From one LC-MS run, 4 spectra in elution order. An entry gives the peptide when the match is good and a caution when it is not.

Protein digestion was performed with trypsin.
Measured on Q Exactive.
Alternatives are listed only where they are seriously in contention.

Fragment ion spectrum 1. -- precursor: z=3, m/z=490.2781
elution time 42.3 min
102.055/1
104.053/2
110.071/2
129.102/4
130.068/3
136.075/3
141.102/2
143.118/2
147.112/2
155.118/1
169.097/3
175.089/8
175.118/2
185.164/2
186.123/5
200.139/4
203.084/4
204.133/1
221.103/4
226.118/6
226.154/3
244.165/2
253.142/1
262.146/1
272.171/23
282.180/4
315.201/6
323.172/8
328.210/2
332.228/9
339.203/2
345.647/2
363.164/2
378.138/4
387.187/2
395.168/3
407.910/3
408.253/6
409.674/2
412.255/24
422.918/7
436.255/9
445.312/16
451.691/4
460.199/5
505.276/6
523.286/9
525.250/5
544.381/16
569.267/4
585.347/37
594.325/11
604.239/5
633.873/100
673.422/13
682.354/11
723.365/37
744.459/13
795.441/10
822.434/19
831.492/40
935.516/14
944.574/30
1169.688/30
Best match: MAPPQISAEVLK(cam)K [medium, 65%] or MAPPQISAEVLKK(cam) [very low, 10%] or another sequence or form [very low, 25%]
Interpreted peaks under the best match: y1 = 147.11, y2 = 332.23, y3 = 445.31, y4 = 544.38, y5 = 673.42, y6 = 744.46, y7 = 831.49, y8 = 944.57, y10 = 1169.69, y10^2 = 585.35, y11^2 = 633.87, y11^3 = 422.92, b2 = 203.08, b5 = 525.25, y1-H2O = 129.10, y2-NH3 = 315.20, y5-H2O^2 = 328.21, a2 = 175.09, internal-AP-CO = 141.10, internal-AP = 169.10, internal-PQ = 226.12, internal-PPQ = 323.17, internal-PQI = 339.20, internal-SAEV = 387.19, internal-PPQI = 436.26, internal-PPQIS = 523.29, internal-PPQISA = 594.33, E immonium = 102.06, M immonium = 104.05

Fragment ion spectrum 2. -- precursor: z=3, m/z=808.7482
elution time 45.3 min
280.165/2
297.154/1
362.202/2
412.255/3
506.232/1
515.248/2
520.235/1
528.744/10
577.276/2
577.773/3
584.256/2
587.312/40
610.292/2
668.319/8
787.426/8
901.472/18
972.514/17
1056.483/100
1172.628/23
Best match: SQTVH(cam)FQGNPVTVANSIPQAGSK [very low, 20%] or (cam)-SQTVHFQGNPVTVANSIPQAGSK [very low, 20%] or another sequence or form [low, 60%]
Interpreted peaks under the best match: y4 = 362.20, y6 = 587.31, y8 = 787.43, y9 = 901.47, y10 = 972.51, y12 = 1172.63, b5 = 610.29, b9 = 1056.48, b9^2 = 528.74, b10^2 = 577.28, b9-NH3^2 = 520.24, b12-H2O^2 = 668.32, internal-PQA = 297.15

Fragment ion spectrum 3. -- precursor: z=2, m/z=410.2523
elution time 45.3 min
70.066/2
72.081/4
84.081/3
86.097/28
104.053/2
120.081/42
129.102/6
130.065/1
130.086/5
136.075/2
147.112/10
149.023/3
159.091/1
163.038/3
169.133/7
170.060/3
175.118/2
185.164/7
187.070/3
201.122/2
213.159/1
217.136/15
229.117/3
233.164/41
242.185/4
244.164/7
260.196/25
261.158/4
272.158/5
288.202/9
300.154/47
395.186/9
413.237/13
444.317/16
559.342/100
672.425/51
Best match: FLDLALK [medium, 75%] or another sequence or form [very low, 25%]
Interpreted peaks: y1 = 147.11, y2 = 260.20, y4 = 444.32, y5 = 559.34, y6 = 672.43, b2 = 261.16, y1-H2O = 129.10, y1-NH3 = 130.09, y2-H2O = 242.19, a2 = 233.16, internal-LD-CO = 201.12, internal-LD = 229.12, internal-DLA = 300.15, internal-LDLA = 413.24, K-NH3 immonium = 84.08, L/I immonium = 86.10, F immonium = 120.08

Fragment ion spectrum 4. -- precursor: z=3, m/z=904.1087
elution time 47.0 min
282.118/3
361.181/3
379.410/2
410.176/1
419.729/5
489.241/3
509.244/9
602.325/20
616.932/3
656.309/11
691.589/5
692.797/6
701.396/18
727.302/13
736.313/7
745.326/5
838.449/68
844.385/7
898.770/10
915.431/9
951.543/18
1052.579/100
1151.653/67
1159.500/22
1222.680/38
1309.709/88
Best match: H(cam)SQVFSTAEDNQSAVTIHVLQGER [low, 60%] or (cam)-HSQVFSTAEDNQSAVTIHVLQGER [very low, 10%] or another sequence or form [very low, 30%]
Interpreted peaks under the best match: y3 = 361.18, y4 = 489.24, y5 = 602.33, y6 = 701.40, y7 = 838.45, y7^2 = 419.73, y8 = 951.54, y9 = 1052.58, y10 = 1151.65, y11 = 1222.68, y12 = 1309.71, b2 = 282.12, b3 = 410.18, b4 = 509.24, b5 = 656.31, b7 = 844.39, b8 = 915.43, b10 = 1159.50, b12-NH3^2 = 692.80, b13-NH3^2 = 736.31